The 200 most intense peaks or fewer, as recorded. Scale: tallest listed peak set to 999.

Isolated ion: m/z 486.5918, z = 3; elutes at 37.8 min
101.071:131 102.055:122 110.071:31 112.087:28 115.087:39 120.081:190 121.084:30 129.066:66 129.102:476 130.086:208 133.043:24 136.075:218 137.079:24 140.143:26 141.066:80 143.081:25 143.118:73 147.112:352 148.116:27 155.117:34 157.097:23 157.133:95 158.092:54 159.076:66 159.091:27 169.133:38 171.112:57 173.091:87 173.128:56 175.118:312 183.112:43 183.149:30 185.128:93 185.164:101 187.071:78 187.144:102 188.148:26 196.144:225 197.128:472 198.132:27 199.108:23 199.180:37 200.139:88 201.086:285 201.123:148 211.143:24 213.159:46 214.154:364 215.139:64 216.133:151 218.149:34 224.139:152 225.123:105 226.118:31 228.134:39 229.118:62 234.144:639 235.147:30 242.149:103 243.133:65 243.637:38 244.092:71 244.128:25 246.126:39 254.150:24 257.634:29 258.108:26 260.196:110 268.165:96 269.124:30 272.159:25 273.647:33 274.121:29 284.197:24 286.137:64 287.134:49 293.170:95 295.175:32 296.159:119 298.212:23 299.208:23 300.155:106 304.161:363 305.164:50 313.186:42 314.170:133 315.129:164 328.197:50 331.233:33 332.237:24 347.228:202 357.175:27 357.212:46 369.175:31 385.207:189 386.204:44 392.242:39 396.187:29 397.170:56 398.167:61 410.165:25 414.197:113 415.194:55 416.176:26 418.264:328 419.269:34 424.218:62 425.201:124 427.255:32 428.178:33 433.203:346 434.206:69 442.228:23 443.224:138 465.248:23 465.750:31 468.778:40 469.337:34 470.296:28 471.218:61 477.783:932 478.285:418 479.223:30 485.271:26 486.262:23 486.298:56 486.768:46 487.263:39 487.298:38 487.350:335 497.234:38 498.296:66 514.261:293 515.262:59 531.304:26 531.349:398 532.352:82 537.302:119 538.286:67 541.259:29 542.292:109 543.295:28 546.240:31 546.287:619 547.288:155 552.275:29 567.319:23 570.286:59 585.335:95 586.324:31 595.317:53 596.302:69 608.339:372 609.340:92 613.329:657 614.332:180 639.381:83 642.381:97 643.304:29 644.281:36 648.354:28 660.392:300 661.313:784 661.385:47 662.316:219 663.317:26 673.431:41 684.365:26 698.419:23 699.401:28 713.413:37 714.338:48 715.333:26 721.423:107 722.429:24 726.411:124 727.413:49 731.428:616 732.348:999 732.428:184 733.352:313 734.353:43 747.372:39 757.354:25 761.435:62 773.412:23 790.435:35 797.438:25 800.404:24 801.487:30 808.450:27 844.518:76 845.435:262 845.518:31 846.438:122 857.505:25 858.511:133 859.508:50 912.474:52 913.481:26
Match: AKQDAVIADLEER
Estimated probability: 0.99
Modifications: none
Elemental formula: C61H104N18O23
Bonds covered: 11 of 12
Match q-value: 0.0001
Neutral mass: 1456.754 Da
Order not shown by the fragments: A1-K2
Interpreted peaks: imm. Q 101.071, imm. E 102.055, imm. R-NH3 112.087, y1-NH3 158.092, y1 175.118, b2-NH3 183.112, b2 200.139, b5^2 257.634, y4^2 273.647, AVI internal 284.197, DAV internal 286.137, y2-NH3 287.134, IAD internal 300.155, y2 304.161, y2 isotope 305.164, QDA internal 315.129, b3 328.197, QDAV internal 414.197, y3-H2O 415.194, y3-NH3 416.176, y3 433.203, y3 isotope 434.206, b4 443.224, b5-NH3 497.234, b5 514.261, b5 isotope 515.262, y4 546.287, y4 isotope 547.288, a6 585.335, b6-H2O 595.317, b6-NH3 596.302, b6 613.329, b6 isotope 614.332, y5-H2O 643.304, y5-NH3 644.281, y5 661.313, y5 isotope 662.316, y5 2nd isotope 663.317, a7 698.419, y6-H2O 714.338, b7 726.411, b7 isotope 727.413, y6 732.348, y6 isotope 733.352, y6 2nd isotope 734.353, y7 845.435, y7 isotope 846.438, b9 912.474, b9 isotope 913.481

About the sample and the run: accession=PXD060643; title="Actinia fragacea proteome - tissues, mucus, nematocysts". The sample material stems from Actinia fragacea. The sample: material: nematocysts; extract: SDT buffer protein extract, trypsin digest. Peptides were generated by digestion with trypsin. Tandem mass spectra were obtained on Q Exactive HF.